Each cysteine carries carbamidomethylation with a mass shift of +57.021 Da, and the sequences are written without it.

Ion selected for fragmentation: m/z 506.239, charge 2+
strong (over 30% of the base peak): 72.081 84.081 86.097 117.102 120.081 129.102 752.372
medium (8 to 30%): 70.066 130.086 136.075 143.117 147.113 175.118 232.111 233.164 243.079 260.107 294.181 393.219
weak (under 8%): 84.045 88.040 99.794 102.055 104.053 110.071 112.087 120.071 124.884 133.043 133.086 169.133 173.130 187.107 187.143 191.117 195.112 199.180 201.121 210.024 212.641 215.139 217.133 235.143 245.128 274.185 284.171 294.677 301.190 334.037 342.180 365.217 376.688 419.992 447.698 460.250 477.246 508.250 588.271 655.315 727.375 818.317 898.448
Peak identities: 175.118: y1 +R, 393.219: y3 +FA, 508.250: y4 +D, 655.315: y5 +F, 752.372: y6 +P, 376.688: y6(2+), 260.107: b2 +VC, 447.698: y7-H2O(2+), 232.111: a2, 70.066: immonium P, 72.081: immonium V, 88.040: immonium D, 112.087: immonium R-NH3, 120.081: immonium F, 133.043: immonium C(cam)
Top candidate: VCPFDFAR
Probability correct: 0.99
Elemental formula: C46H66N12O12S
Calculated mass: 1010.4644 Da
Share of listed intensity explained: 40%
Bond coverage: 5 of 7
Source protein: Hydrolase (BATR1942_03085, A0ABN3Z6U3)
Location: 222-229
Measured neutral mass: 1010.463 Da

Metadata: Sample from Bacillus atrophaeus ATCC 9372. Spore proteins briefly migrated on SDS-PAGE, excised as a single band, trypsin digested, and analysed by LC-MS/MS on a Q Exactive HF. Recorded for this sample: strain: ATCC 9372; material: spores; extract: SDS-PAGE single band, trypsin digest. The protease here was trypsin. The instrument used was Q Exactive HF.